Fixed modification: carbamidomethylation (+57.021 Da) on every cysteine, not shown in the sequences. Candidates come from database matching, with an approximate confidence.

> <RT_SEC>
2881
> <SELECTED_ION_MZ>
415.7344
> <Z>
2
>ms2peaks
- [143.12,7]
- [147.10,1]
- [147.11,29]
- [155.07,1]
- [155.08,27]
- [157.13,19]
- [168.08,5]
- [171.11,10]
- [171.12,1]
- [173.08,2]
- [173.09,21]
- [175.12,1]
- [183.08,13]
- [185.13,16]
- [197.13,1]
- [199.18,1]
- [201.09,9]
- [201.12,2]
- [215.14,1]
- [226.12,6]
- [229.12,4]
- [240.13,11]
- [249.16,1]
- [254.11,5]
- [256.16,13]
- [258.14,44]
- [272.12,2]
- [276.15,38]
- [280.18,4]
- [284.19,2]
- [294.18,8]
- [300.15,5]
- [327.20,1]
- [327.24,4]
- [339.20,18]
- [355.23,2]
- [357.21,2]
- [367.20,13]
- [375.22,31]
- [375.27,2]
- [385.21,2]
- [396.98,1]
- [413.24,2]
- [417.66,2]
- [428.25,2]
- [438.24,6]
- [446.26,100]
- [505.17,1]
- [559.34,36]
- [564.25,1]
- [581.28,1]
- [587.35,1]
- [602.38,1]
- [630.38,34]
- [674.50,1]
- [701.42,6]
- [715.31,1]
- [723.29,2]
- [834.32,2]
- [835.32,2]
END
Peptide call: EAALAVEK
Confidence in the match: very high, 99%
Molecular formula: C36H63N9O13
Explained intensity: 81%
Backbone bonds with an ion: 7 of 7
Organism: Bdellovibrio bacteriovorus
Order not fixed by the main ion series: none
Peaks accounted for: 147.11 = y1, 276.15 = y2, 375.22 = y3, 446.26 = y4, 559.34 = y5, 280.18 = y5(2+), 630.38 = y6, 701.42 = y7, 201.09 = b2, 272.12 = b3, 385.21 = b4, 258.14 = y2-H2O, 357.21 = y3-H2O, 428.25 = y4-H2O, 183.08 = b2-H2O, 254.11 = b3-H2O, 367.20 = b4-H2O, 438.24 = b5-H2O, 173.09 = a2, 143.12 = int(AV-CO), 157.13 = int(AL-CO), 171.11 = int(AV), 185.13 = int(AL), 201.12 = int(VE-CO), 229.12 = int(VE), 256.16 = int(AAL), 284.19 = int(LAV), 300.15 = int(AVE), 327.20 = int(AALA), 355.23 = int(ALAV), 413.24 = int(LAVE)

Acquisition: Experimental condition: organism: Bdellovibrio bacteriovorus; material: cells; extract: whole cell extract; method: Q Exactive, HCD, 120 min gradient. The enzyme used for digestion was trypsin. Peptide fragmentation: HCD.